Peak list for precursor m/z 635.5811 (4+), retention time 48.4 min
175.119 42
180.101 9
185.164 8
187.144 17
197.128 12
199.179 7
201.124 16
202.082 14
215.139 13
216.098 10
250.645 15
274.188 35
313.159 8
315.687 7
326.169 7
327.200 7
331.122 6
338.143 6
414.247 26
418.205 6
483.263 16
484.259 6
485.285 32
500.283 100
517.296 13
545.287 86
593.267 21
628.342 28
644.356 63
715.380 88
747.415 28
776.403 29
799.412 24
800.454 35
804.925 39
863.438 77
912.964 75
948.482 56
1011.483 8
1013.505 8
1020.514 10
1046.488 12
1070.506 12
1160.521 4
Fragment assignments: y1 +R 175.119, y2 +V 274.188, y4 +PE 500.283, y4²⁺ 250.645, y5 +Q 628.342, y13²⁺ 747.415, y14²⁺ +D 804.925, y17²⁺ +ASE 948.482, b4 414.247, b5 +M 545.287, b6 +V 644.356, b10 1046.488, b15²⁺ 799.412, b16²⁺ +Q 863.438, b17²⁺ +V 912.964, b19²⁺ +SQ 1020.514, a5 517.296, internal SL 201.124, internal SQ 216.098, internal PEV 326.169
Ranked matches:
1. RGSLMVASEDNPRLAQVSQPEVR (confidence 99%)
Modified residues: none; Explained intensity: 67%; Cleavages seen: 12 of 22; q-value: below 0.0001; Species: Mus musculus; Neutral mass: 2538.295 Da; Residues whose order the peaks leave open: R1-L4, A7-E9, N11-A15, P20-E21

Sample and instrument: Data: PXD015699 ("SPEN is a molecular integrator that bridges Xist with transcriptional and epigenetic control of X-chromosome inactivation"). Sample origin: Mus musculus. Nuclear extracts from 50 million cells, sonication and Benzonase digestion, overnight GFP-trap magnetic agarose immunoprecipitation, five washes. The sample: material: nuclear extract; extract: GFP-trap immunoprecipitate. Proteins were proteolysed with trypsin. Spectra were recorded on Q Exactive HF-X using HCD fragmentation.